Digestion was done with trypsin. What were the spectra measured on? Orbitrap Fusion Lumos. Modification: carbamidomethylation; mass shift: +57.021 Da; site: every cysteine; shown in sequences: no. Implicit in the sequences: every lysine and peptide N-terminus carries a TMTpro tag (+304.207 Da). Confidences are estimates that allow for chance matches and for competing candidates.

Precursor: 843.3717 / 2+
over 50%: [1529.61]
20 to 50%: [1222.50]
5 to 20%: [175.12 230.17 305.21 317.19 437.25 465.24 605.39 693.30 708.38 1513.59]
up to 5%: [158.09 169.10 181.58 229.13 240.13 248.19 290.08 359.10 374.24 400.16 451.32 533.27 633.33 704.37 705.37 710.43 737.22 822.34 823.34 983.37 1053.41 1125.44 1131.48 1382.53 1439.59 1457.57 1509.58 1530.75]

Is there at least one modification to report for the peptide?
The answer is no.

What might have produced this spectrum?
CPAACECSEAAR (prob. 0.99)

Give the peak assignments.
y1-17 158.09
y1 175.12
y2-17 229.13
internal PAA 240.13
intact tag 305.21
y3 317.19
internal PAAC 400.16
a1 437.25
b1 465.24
y5 533.27
b3 633.33
y6 693.30
b4 704.37
y7 822.34
y9 1053.41
b8-18 1222.50

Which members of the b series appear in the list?
b1, b3 and b4.

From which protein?
Trophoblast glycoprotein (Tpbg, Q9Z0L0), residues 62 to 73.

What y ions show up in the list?
y1, y3, y5, y6, y7 and y9.

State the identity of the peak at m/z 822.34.
m/z: 822.34 | Ion: y7 | Description: the last 7 residues (ECSEAAR), charge 1+